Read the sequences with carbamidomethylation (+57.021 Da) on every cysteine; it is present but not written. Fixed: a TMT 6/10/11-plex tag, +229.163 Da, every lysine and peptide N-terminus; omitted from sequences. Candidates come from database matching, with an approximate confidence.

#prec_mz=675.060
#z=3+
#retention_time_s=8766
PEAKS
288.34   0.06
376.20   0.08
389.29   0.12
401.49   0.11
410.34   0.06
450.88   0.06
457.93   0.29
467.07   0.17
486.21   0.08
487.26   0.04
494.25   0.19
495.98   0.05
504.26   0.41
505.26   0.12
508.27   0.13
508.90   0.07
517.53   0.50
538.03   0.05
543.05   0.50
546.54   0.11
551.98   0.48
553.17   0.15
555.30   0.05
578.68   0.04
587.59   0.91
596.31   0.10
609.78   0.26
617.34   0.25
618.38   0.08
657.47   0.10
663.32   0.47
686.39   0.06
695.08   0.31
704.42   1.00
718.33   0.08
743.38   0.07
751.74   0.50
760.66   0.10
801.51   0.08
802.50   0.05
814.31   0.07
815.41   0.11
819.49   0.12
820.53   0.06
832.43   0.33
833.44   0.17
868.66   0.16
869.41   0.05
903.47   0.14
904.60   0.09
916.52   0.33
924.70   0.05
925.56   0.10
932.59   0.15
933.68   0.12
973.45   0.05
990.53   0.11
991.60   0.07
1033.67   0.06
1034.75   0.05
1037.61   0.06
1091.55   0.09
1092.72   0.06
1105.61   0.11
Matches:
  ILVYTITSAQSLDTLR	very strong
Formula: C88[13C]4H156N21[15N]O28; Explained intensity: 60%; Bond coverage: 12 of 15; From protein: Ras-related protein Rap-1 (PAPYR_7758, A0ABQ8UHZ1); Position in protein: 78-93; Neutral mass: 2022.158 Da; Termini: one end was not made by the enzyme; Residues whose order the peaks leave open: I1-V3, L15-R16
Peak annotations: 389.29 (y3); 486.21 (y4-H2O); 495.98 (y9 2+); 504.26 (y4); 505.26 (y4 isotope); 517.53 (b7 2+); 546.54 (y10 2+); 551.98 (b8-H2O 2+); 555.30 (b3); 587.59 (b9-H2O 2+); 596.31 (b9 2+); 617.34 (y5); 618.38 (y5 isotope); 686.39 (y6-H2O); 695.08 (b11-H2O 2+); 704.42 (y6); 718.33 (b4); 760.66 (b12 2+); 801.51 (b5-H2O); 802.50 (b5-H2O isotope); 815.41 (y7-NH3); 819.49 (b5); 820.53 (b5 isotope); 832.43 (y7); 833.44 (y7 isotope); 868.66 (b14 2+); 903.47 (y8); 932.59 (b6); 973.45 (y9-NH3); 990.53 (y9); 991.60 (y9 isotope); 1033.67 (b7); 1034.75 (b7 isotope); 1091.55 (y10); 1092.72 (y10 isotope)

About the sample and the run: Biological source: Paratrimastix pyriformis. Conditions of this sample: material: cells; tmt channels: differential centrifugation subcellular fractions (LOPIT). Protease for the digest: trypsin. Instrument: Orbitrap Fusion, CID. Fragment m/z values are accurate only to about 0.5.